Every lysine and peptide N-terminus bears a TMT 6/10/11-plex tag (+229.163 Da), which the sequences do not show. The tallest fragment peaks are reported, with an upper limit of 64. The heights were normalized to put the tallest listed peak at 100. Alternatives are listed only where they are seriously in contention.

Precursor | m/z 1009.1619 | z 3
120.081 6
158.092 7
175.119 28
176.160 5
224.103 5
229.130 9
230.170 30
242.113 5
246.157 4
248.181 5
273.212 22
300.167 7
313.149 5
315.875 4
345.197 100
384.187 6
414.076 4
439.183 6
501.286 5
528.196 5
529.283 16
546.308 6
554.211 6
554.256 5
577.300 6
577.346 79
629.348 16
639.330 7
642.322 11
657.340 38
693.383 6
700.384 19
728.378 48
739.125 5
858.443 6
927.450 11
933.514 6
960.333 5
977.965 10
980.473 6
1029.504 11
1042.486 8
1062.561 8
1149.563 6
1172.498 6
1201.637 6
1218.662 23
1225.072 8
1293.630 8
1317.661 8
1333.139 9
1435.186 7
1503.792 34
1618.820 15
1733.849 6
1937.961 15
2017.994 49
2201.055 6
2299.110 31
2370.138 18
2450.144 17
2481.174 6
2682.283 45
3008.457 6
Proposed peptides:
1. DPSQAPSGPPEDDAVDREQIDFLAAR: confident, 99%
PTMs: only the fixed ones
Theoretical neutral mass: 3024.4628 Da
Mass error: +0.4 ppm
Matched intensity: 62%
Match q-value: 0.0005
Neutral mass: 3024.464 Da
Residues whose order the peaks leave open: P2-S3, S7-P9, P10-E11, A14-D16, Q19-D21, F22-A24
Ions assigned: 120.08 -> immonium F | 158.09 -> y1-NH3 | 175.12 -> y1 | 224.10 -> int. PSG-H2O | 229.13 -> y2-NH3 | 230.17 -> tag ion | 242.11 -> int. PSG | 246.16 -> y2 | 300.17 -> y3-NH3 | 313.15 -> int. PSQ | 345.20 -> b1 | 384.19 -> int. PSQA | 439.18 -> int. PPED | 501.29 -> a3 | 528.20 -> int. PEDDA | 529.28 -> b3 | 554.21 -> int. PPEDD | 577.35 -> y5 | 629.35 -> a4 | 639.33 -> b4-H2O | 657.34 -> b4 | 700.38 -> a5 | 728.38 -> b5 | 933.51 -> y8 | 980.47 -> y17^2 | 1062.56 -> y9 | 1149.56 -> y21^2 | 1201.64 -> y10-NH3 | 1218.66 -> y10 | 1225.07 -> b21^2 | 1503.79 -> y13 | 1618.82 -> y14 | 1733.85 -> y15 | 2201.06 -> y20

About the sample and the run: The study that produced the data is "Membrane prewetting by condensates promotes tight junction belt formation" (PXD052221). The sample was sourced from Canis lupus familiaris. Recorded for this sample: strain: MDCK-II. Protein cleavage by trypsin. For these measurements the instrument was Orbitrap Fusion Lumos.